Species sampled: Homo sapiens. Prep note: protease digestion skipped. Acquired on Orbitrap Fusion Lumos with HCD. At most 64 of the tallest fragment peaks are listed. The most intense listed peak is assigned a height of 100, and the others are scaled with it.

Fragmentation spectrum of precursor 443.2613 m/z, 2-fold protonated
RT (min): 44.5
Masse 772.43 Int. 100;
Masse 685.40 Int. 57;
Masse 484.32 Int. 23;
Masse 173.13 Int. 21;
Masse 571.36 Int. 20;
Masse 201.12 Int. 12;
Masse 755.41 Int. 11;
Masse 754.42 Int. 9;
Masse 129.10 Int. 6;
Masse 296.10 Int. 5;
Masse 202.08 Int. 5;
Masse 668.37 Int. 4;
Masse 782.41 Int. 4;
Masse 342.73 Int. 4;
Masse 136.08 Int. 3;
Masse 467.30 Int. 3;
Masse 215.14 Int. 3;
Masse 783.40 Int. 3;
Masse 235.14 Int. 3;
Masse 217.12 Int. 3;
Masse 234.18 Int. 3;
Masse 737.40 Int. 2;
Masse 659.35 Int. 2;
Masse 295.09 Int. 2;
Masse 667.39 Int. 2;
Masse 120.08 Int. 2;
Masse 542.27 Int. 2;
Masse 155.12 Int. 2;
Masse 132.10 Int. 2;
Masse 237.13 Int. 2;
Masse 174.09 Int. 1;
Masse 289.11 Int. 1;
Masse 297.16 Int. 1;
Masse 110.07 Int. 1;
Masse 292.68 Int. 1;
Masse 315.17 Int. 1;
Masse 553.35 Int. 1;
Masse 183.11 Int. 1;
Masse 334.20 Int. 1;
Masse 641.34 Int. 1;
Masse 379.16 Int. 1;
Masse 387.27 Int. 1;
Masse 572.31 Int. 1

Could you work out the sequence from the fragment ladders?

Charge 2+ and m/z 443.2613 put the neutral mass of the precursor at 884.508 Da.

Starting from water plus a proton (19.018), the y series reads from the C-terminus:
y1 132.10: +113.08 = L/I
y3 387.27: +255.17 = a gap that could be R + V
y4 484.32: +97.05 = P
y5 571.36: +87.04 = S
y6 685.40: +114.04 = N
y7 772.43: +87.03 = S
From the last y ion to the intact peptide (MH+): 113.09 = L/I

b series (read from the N-terminus; start 1.007, a proton):
b2 201.12: +200.11 = a gap that could be L/I + S, or T + V
b3 315.17: +114.05 = N
b 754.42: +439.25 = an unassigned stretch
What is left from the last b ion to MH+ less water: 113.08 = L/I

Reading, N- to C-terminus: LSNSP[gap 255.17]L (unresolved stretches are given as masses). L stands for leucine or isoleucine, which have the same mass.

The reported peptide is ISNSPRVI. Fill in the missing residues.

255.17 Da is RV, whose residues add up to 255.170.
Whole peptide: calculated 884.508 Da, measured 884.508.

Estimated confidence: confident
What each peak is:
772.43	y7
685.40	y6
484.32	y4
173.13	a2
571.36	y5
201.12	b2
755.41	y7-NH3
754.42	b7
202.08	int(SN)
668.37	y6-NH3
467.30	y4-NH3
737.40	b7-NH3
667.39	y6-H2O
132.10	y1
174.09	int(SN-CO)
289.11	int(SNS)
297.16	b3-H2O
315.17	b3
553.35	y5-H2O
183.11	b2-H2O
334.20	y6-H2O^2
387.27	y3